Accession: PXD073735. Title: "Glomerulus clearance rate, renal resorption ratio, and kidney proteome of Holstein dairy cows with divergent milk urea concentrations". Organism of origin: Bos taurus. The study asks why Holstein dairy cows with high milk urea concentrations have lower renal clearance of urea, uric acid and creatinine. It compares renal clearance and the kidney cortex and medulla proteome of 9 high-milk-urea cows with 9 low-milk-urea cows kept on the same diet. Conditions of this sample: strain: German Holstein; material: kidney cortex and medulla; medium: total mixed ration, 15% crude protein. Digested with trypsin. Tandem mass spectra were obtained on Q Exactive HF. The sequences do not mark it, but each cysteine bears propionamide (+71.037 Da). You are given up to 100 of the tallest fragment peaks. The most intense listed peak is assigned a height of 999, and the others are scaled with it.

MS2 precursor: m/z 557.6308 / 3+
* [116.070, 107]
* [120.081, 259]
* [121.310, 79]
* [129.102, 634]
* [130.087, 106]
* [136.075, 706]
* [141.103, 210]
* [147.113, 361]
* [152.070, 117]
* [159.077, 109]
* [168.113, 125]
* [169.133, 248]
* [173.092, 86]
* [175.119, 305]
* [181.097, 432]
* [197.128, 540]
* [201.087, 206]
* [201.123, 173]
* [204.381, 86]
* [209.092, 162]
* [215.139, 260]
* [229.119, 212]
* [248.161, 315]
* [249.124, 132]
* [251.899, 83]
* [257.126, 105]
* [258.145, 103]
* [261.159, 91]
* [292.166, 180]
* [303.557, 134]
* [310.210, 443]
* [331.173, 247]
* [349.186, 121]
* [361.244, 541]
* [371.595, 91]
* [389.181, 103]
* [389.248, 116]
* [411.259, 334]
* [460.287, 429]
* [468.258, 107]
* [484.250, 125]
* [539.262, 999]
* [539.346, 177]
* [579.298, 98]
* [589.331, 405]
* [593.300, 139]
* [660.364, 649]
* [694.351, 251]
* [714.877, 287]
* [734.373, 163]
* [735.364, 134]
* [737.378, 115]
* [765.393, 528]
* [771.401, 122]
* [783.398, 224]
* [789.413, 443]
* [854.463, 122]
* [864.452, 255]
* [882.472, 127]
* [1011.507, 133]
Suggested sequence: ELSRPEAVEAEATLR 99%
Chemical formula: C70H119N21O26; Calculated mass: 1669.8635 Da; Mass error: +4.2 ppm; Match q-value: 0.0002; Protein match: Dihydropyrimidinase (DPYS, E1BFN6); Residues: 255-269; Species: Bos taurus; Residues the ladder does not order: E1-L2, S3-R4, E6-A7, T13-L14
Matched peaks:
660.364  y6
765.393  b7-H2O
789.413  y7
460.287  y4
589.331  y5
175.119  y1
714.877  y13^2
215.139  a2
864.452  b8-H2O
694.351  b6-H2O
783.398  b7
292.166  b5^2
593.300  y11^2
1011.507  b9
882.472  b8
771.401  y7-H2O
389.248  y3
468.258  b4-H2O